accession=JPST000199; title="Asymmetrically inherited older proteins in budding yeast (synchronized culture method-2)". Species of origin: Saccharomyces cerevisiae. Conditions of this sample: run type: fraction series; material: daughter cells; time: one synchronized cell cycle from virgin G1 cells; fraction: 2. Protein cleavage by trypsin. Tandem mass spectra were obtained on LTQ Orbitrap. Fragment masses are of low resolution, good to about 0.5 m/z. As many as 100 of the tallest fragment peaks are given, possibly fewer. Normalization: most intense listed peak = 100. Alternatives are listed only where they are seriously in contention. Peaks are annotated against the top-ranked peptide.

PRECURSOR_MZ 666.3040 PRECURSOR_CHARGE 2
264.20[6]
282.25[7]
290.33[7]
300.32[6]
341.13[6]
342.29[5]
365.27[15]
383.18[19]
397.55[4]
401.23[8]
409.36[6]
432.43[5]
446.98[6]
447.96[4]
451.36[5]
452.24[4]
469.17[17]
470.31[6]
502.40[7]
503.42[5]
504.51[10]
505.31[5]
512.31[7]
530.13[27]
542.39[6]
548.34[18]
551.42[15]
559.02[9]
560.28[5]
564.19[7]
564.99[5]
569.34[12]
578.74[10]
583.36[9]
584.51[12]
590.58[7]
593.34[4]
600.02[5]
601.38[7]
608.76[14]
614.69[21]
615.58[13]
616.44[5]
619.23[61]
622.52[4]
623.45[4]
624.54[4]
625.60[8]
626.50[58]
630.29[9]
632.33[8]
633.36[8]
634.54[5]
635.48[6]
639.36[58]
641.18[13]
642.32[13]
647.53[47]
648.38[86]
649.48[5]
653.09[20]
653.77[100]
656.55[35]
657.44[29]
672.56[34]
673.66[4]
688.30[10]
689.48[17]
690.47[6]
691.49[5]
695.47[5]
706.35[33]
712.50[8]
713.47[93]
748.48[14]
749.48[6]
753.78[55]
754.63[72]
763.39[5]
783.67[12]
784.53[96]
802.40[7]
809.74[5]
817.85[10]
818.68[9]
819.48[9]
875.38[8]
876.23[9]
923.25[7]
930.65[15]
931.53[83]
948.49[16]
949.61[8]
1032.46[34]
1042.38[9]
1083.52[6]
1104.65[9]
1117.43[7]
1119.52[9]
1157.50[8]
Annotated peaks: 784.53 y7, 713.47 y6, 931.53 y8, 619.23 b6, 626.50 y5, 1032.46 y9, 706.35 b7, 383.18 b4-H2O, 548.34 b5, 551.42 y4-H2O or y10-H2O²⁺, 569.34 y4, 688.30 b7-H2O, 1119.52 y10, 401.23 b4, 601.38 b6-H2O, 282.25 b3-H2O, 409.36 y3, 300.32 b3, 763.39 b8, 695.47 y6-H2O
Interpretation: DPSTFASGC(+57.02)LDR(+6.02) (confidence 99%)
Modifications: carbamidomethylation on C9 and a heavy SILAC label on R12 | Error: +1.2 ppm | Bond coverage: 8 of 11 | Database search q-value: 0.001 | Taxon: Saccharomyces cerevisiae | Residues the ladder does not order: D1-P2, L10-R12